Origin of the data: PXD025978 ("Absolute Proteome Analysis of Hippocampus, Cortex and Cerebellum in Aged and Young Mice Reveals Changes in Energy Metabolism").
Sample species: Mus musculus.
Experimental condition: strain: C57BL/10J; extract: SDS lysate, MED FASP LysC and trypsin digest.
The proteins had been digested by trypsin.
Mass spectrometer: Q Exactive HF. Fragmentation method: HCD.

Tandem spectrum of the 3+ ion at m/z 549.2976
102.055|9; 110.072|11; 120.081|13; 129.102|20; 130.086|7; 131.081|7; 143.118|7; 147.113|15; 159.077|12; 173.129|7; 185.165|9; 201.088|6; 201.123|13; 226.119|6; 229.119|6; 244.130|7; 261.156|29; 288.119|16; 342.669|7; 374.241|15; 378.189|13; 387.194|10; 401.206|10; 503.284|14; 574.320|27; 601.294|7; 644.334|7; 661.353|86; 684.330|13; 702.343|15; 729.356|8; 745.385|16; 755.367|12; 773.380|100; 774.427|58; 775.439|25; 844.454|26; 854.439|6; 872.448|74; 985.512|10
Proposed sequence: EDRSLTAVLSAELNK - 0.99
Molecular formula: C69H120N20O26
Theoretical neutral mass: 1644.8683 Da
Precursor error: +1.6 ppm
Intensity explained: 79%
Cleavages seen: 10 of 14
From protein: Reticulon-4 (Rtn4, Q99P72)
Location: 958-972
Order not fixed by the main ion series: E1-L5
Assigned peaks: y1 at 147.113, y2 at 261.156, y2^2 at 131.081, y3 at 374.241, y4 at 503.284, y5 at 574.320, y6 at 661.353, b5 at 601.294, b6 at 702.343, b7 at 773.380, b7^2 at 387.194, b8 at 872.448, y1-H2O at 129.102, y1-NH3 at 130.086, y2-NH3 at 244.130, b6-H2O at 684.330, b6-H2O^2 at 342.669, b7-H2O at 755.367, b7-H2O^2 at 378.189, b8-H2O at 854.439, a1 at 102.055, a7 at 745.385, a8 at 844.454, int SA at 159.077, int SL-CO at 173.129, int AE at 201.088, int SL at 201.123, int SAE at 288.119, int LSAE at 401.206